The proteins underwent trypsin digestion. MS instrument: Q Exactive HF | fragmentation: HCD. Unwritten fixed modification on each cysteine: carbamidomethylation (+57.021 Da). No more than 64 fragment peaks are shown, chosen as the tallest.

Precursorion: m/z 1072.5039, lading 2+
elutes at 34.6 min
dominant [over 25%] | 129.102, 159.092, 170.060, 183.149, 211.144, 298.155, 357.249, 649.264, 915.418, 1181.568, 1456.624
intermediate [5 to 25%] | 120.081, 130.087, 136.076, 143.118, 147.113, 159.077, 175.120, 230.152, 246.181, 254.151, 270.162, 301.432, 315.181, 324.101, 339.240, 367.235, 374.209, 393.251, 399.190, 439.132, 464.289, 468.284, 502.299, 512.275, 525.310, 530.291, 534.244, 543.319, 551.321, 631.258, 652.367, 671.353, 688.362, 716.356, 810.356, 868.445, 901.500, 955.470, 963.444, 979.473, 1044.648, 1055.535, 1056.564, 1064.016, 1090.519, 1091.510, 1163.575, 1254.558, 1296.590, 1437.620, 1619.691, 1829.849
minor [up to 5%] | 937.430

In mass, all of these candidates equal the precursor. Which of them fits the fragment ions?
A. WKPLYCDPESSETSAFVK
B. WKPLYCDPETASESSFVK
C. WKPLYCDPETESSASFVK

Answer: A
b and y ions matched to peaks: 19 for A, 15 for B and 16 for C.

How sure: almost certain
Peak annotations: 120.081 -> Imm-F, 129.102 -> y1-H2O, 130.087 -> y1-NH3, 136.076 -> Imm-Y, 147.113 -> y1, 159.077 -> int(SA), 159.092 -> Imm-W, 183.149 -> int(PL-CO), 211.144 -> int(PL), 246.181 -> y2, 298.155 -> b2-NH3, 315.181 -> b2, 324.101 -> int(YC), 339.240 -> int(KPL), 374.209 -> int(PLY), 393.251 -> y3, 439.132 -> int(YCD), 464.289 -> y4, 525.310 -> b4, 534.244 -> y10-NH3^2, 551.321 -> y5, 631.258 -> int(PESSET), 649.264 -> int(PLYCD), 652.367 -> y6, 671.353 -> b5-NH3, 810.356 -> y14^2, 868.445 -> y8, 915.418 -> y16^2, 955.470 -> y9, 963.444 -> b7, 979.473 -> y17^2, 1163.575 -> y11-H2O, 1181.568 -> y11, 1296.590 -> y12, 1456.624 -> y13, 1619.691 -> y14, 1829.849 -> y16